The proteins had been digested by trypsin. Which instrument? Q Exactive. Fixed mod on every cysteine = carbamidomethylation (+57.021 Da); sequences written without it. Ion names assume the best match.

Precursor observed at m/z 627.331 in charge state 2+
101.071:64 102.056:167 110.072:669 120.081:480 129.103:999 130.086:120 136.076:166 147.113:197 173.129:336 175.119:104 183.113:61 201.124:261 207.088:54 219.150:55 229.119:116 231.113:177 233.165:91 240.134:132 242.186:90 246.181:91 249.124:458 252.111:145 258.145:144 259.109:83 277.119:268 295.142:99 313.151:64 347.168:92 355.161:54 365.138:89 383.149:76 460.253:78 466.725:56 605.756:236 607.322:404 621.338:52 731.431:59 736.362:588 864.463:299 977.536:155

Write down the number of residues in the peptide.
10 residues long.

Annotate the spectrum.
347.17 y(3), 460.25 y(4), 607.32 y(5), 736.36 y(6), 864.46 y(7), 977.54 y(8), 277.12 b(2), 259.11 b(2)-H2O, 102.06 a(1), 249.12 a(2), 120.08 Imm-F

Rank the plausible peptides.
EFIKEFIGRD [99%]

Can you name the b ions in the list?
b2.